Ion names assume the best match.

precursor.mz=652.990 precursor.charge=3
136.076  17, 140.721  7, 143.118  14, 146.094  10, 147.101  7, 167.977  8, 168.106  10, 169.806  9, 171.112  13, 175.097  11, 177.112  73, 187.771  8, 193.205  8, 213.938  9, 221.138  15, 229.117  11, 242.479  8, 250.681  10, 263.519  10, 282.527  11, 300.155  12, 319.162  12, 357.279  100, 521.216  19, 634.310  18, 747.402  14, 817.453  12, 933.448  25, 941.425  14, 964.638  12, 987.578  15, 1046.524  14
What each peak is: 319.162 -> y3, 521.216 -> y5, 634.310 -> y6, 747.402 -> y7, 933.448 -> y9, 1046.524 -> y10, 171.112 -> b2, 143.118 -> a2, 300.155 -> internal LDA, 136.076 -> Y immonium
Rank 1: GILDADYYLADLLSDGDK
ID confidence: probable
Elemental formula: C87H133N19O32
Calculated mass: 1955.9364 Da
Explained intensity: 30%
Bonds covered: 7 of 17
Order not shown by the fragments: G1-I2, L3-Y8, A10-D11, S14-D15, G16-K18

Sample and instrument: enzyme=trypsin.